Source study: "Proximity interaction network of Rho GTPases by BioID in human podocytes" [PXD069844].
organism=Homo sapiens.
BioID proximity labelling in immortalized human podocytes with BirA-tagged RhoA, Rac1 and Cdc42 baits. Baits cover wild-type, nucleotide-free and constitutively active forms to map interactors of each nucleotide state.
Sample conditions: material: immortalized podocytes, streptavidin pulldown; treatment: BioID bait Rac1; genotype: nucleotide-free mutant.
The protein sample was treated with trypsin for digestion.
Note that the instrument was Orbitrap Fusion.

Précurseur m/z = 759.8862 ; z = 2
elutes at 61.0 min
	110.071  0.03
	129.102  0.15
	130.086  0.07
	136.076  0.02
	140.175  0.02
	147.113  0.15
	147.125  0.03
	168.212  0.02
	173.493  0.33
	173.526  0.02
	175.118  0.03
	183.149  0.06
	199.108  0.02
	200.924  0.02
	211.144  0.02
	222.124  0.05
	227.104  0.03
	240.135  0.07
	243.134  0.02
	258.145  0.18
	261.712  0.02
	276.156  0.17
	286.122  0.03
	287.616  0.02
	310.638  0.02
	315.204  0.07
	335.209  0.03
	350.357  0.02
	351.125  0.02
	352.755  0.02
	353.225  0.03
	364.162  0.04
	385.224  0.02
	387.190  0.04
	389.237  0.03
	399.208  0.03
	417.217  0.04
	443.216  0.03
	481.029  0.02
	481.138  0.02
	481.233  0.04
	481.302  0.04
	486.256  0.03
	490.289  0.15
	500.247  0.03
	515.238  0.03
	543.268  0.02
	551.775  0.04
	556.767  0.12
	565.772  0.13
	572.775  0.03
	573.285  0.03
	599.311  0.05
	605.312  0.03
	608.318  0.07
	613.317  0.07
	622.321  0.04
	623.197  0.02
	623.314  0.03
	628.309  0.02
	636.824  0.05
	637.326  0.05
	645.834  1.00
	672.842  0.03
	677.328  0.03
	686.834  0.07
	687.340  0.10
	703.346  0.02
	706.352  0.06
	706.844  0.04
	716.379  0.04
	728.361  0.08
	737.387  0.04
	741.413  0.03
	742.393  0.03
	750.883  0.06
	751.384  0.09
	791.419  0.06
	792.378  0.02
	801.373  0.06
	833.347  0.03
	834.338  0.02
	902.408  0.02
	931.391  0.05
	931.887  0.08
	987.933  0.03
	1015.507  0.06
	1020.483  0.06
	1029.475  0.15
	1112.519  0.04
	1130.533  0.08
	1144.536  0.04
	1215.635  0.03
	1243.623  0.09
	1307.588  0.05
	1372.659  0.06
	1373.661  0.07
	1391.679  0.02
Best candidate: LDLRDDK(cm)DTIEK [medium, 75%]
Annotated peaks: y10^2+ = 645.834 | y2-H2O = 258.145 | y2 = 276.156 | y4 = 490.289 | b8 = 1029.475 | y1-H2O = 129.102 | y1 = 147.113 | b9^2+ = 565.772 | b9-H2O^2+ = 556.767 | b11^2+ 13C = 687.340 | b10 = 1243.623 | parent-NH3^2+ = 751.384 | b6 = 728.361 | b9 = 1130.533 | b11 13C = 1373.661 | b10-H2O^2+ = 613.317 | b11^2+ = 686.834 | y1-NH3 = 130.086 | b11 = 1372.659 | y6 = 791.419 | parent-H2O^2+ = 750.883 | y10-NH3^2+ = 637.326 | y10-H2O^2+ = 636.824 | b10^2+ = 622.321 | b9-H2O = 1112.519 | y5 = 605.312 | b8^2+ = 515.238 | internal-DLRD = 500.247 | y3 = 389.237 | y11^2+ = 703.346 | internal-IE = 243.134